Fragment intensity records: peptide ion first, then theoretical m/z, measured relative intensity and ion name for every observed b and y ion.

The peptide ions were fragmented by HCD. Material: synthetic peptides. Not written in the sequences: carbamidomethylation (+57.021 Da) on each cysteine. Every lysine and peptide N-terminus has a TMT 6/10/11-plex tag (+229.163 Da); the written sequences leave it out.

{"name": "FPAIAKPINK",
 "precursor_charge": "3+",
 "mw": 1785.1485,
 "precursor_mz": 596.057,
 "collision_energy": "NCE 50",
 "productMz": [376.276, 377.239, 474.291, 490.319, 529.360, 543.857, 545.328, 564.879, 603.403, 621.421, 658.413, 700.456, 705.466, 729.450, 1057.713, 1086.708, 1128.750],
 "abundance": [40, 96, 25, 63, 3, 3, 62, 2, 18, 2, 29, 100, 2, 15, 3, 1, 1],
 "ann": ["y1", "b1", "b2", "y2", "y5 2+", "b6 2+", "b3", "y6 2+", "y3", "y7 2+", "b4", "y4", "y9 2+", "b5", "y5", "b6", "y6"]}

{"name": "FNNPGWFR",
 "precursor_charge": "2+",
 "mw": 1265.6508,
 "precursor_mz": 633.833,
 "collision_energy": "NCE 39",
 "productMz": [175.119, 322.187, 377.239, 491.282, 565.288, 605.324, 662.341, 702.377, 759.399, 776.384, 890.427, 945.478, 1092.546],
 "abundance": [73, 13, 24, 35, 4, 100, 51, 7, 82, 14, 31, 25, 13],
 "ann": ["y1", "y2", "b1", "b2", "y4", "b3", "y5", "b4", "b5", "y6", "y7", "b6", "b7"]}

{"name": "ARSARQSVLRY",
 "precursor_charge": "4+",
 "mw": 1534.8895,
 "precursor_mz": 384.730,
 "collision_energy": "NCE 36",
 "productMz": [182.081, 229.158, 257.831, 272.674, 300.517, 301.207, 308.192, 329.528, 338.182, 362.551, 386.243, 400.245, 450.272, 451.266, 461.267, 493.788, 496.785, 540.301, 543.323, 550.335, 599.865, 615.378, 637.367, 765.425],
 "abundance": [15, 20, 15, 10, 3, 13, 7, 13, 18, 10, 37, 9, 10, 100, 7, 8, 9, 15, 9, 27, 8, 7, 30, 11],
 "ann": ["y1", "b2 2+", "b5 3+", "b3 2+", "b6 3+", "b1", "b4 2+", "b7 3+", "y2", "b8 3+", "b5 2+", "b9 3+", "b6 2+", "y3", "y7 2+", "b7 2+", "y8 2+", "y9 2+", "b8 2+", "y4", "b9 2+", "b4", "y5", "y6"]}

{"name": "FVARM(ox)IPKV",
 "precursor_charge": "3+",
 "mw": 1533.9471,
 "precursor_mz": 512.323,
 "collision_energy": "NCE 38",
 "productMz": [286.702, 352.226, 377.239, 475.344, 476.307, 547.344, 572.397, 685.481],
 "abundance": [25, 50, 17, 17, 25, 17, 100, 8],
 "ann": ["y3 2+", "b4 2+", "b1", "y2", "b2", "b3", "y3", "y4"]}

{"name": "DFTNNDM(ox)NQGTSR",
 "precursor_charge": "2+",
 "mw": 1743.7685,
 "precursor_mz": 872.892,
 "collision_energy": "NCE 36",
 "productMz": [175.119, 262.151, 345.197, 420.220, 492.266, 548.279, 593.313, 662.322, 707.356, 809.357, 821.399, 936.426, 1083.461, 1152.470, 1253.517, 1400.586],
 "abundance": [27, 9, 85, 12, 28, 9, 24, 19, 25, 22, 18, 100, 3, 4, 3, 9],
 "ann": ["y1", "y2", "b1", "y4", "b2", "y5", "b3", "y6", "b4", "y7", "b5", "b6", "b7", "y10", "y11", "y12"]}

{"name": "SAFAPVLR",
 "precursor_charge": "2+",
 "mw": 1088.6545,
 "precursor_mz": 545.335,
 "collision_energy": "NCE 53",
 "productMz": [175.119, 288.203, 317.202, 387.237, 388.239, 484.324, 535.308, 555.361, 606.345, 702.430, 703.398, 773.467],
 "abundance": [66, 9, 34, 3, 69, 10, 100, 4, 60, 2, 3, 2],
 "ann": ["y1", "y2", "b1", "y7 2+", "b2", "y4", "b3", "y5", "b4", "y6", "b5", "y7"]}

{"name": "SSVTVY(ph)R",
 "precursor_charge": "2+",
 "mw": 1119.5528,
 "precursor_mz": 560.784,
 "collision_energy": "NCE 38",
 "productMz": [175.119, 317.202, 404.234, 418.149, 503.303, 517.217, 604.350, 618.265, 703.419, 717.333, 804.365],
 "abundance": [100, 23, 19, 11, 32, 9, 67, 26, 50, 10, 32],
 "ann": ["y1", "b1", "b2", "y2", "b3", "y3", "b4", "y4", "b5", "y5", "y6"]}

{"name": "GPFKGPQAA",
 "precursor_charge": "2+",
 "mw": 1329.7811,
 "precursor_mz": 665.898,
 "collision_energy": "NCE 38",
 "productMz": [161.092, 287.192, 289.151, 384.244, 386.203, 443.225, 444.789, 473.300, 521.826, 522.806, 531.313, 585.855, 621.374, 800.483, 888.571, 945.592, 947.551, 1044.604],
 "abundance": [1, 37, 1, 2, 6, 3, 35, 35, 7, 8, 12, 100, 43, 13, 5, 4, 3, 19],
 "ann": ["y2", "b1", "y3", "b2", "y4", "y5", "b4 2+", "b5 2+", "b6 2+", "y8 2+", "b3", "b7 2+", "b8 2+", "y6", "b4", "b5", "y7", "y8"]}